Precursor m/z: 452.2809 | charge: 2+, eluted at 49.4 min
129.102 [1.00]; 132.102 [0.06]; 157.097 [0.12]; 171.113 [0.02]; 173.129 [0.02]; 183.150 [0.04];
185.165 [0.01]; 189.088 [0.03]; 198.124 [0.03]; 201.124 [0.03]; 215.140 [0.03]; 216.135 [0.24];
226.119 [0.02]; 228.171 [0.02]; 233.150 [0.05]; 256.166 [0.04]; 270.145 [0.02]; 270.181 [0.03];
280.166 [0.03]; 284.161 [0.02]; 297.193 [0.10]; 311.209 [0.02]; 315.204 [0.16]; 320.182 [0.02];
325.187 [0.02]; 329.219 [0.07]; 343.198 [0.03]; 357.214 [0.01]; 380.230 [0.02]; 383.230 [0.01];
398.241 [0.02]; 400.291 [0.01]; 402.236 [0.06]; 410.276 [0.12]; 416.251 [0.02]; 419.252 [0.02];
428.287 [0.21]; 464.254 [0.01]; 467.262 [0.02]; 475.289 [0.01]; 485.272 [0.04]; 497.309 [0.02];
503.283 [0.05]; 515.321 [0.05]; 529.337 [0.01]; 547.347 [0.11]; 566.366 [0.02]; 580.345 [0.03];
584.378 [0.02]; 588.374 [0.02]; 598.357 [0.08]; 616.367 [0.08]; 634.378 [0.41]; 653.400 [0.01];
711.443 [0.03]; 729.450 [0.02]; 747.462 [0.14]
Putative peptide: GVISKVSTL [99%]
Mass error: +3.9 ppm
Explained intensity: 80%
Backbone bonds with an ion: 7 of 8
Source protein: E3 ubiquitin-protein ligase HECTD1 (HECTD1, Q9ULT8)
Residues: 619-627
Organism: Homo sapiens
Observed mass: 902.547 Da
Peak assignments:
129.102 [1.00] a(2)+; 132.102 [0.06] y(1)+; 157.097 [0.12] b(2)+; 171.113 [0.02] none; 173.129 [0.02] int. IS-CO; 183.150 [0.04] none;
185.165 [0.01] none; 189.088 [0.03] int. ST; 198.124 [0.03] int. SK-H2O; 201.124 [0.03] int. IS; 215.140 [0.03] y(2)-H2O+; 216.135 [0.24] int. SK;
226.119 [0.02] none; 228.171 [0.02] int. KV; 233.150 [0.05] y(2)+; 256.166 [0.04] none; 270.145 [0.02] none; 270.181 [0.03] b(3)+;
280.166 [0.03] none; 284.161 [0.02] none; 297.193 [0.10] int. SKV-H2O; 311.209 [0.02] none; 315.204 [0.16] int. SKV; 320.182 [0.02] y(3)+;
325.187 [0.02] none; 329.219 [0.07] a(4)+; 343.198 [0.03] none; 357.214 [0.01] b(4)+; 380.230 [0.02] none; 383.230 [0.01] none;
398.241 [0.02] none; 400.291 [0.01] none; 402.236 [0.06] int. SKVS; 410.276 [0.12] none; 416.251 [0.02] int. KVST; 419.252 [0.02] y(4)+;
428.287 [0.21] int. VISK; 464.254 [0.01] none; 467.262 [0.02] none; 475.289 [0.01] none; 485.272 [0.04] none; 497.309 [0.02] none;
503.283 [0.05] none; 515.321 [0.05] none; 529.337 [0.01] y(5)-H2O+; 547.347 [0.11] y(5)+; 566.366 [0.02] b(6)-H2O+; 580.345 [0.03] none;
584.378 [0.02] b(6)+; 588.374 [0.02] none; 598.357 [0.08] none; 616.367 [0.08] y(6)-H2O+; 634.378 [0.41] y(6)+; 653.400 [0.01] b(7)-H2O+;
711.443 [0.03] none; 729.450 [0.02] y(7)-H2O+; 747.462 [0.14] y(7)+

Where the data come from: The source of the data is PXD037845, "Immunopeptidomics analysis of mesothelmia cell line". The sample is from Homo sapiens. No protease was used to prepare these peptides. Tandem mass spectra were obtained on Orbitrap Fusion.